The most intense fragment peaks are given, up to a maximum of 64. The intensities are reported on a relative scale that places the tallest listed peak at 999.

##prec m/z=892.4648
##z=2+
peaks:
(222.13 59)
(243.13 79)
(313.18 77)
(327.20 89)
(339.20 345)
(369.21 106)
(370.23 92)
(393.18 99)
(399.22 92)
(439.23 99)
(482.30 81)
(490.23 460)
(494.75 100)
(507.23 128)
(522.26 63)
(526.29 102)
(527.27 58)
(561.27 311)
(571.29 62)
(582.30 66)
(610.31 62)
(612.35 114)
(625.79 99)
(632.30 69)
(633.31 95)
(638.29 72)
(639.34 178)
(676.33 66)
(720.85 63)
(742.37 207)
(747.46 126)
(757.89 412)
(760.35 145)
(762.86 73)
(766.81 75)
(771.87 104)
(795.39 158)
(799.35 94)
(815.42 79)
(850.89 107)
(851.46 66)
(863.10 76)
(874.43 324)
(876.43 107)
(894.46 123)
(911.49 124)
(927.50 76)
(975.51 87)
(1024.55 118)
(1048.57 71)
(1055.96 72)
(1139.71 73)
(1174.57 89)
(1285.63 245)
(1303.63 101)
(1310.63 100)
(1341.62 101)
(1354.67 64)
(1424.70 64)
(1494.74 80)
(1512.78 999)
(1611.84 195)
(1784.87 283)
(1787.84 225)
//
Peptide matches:
#1 ATVPLQSNVIEAAPDMK, probability 99%
Modifications: none
Calculated mass: 1782.9186 Da
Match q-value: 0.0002
Observed mass: 1782.915 Da
Residues the ladder does not order: A1-T2, P4-L5, S7-V9, I10-E11, D15-K17
Annotated peaks:
int PLQ 339.20
y3 393.18
b5 482.30
y4 490.23
y5 561.27
y6 632.30
int PLQSNV 639.34
y8 874.43
y11 1174.57
y12-17 1285.63
y14-18 1494.74
y14 1512.78
y15 1611.84

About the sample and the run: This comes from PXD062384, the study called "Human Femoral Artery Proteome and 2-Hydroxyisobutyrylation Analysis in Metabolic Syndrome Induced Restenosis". Material from Homo sapiens was analysed. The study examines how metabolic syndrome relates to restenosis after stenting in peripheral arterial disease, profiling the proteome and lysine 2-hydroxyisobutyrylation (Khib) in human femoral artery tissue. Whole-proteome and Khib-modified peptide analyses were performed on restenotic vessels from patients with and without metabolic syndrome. Proteins were cut into peptides with trypsin. Spectra from timsTOF Pro. Where isotope peaks gave a fragment's charge, it was converted to its singly charged m/z.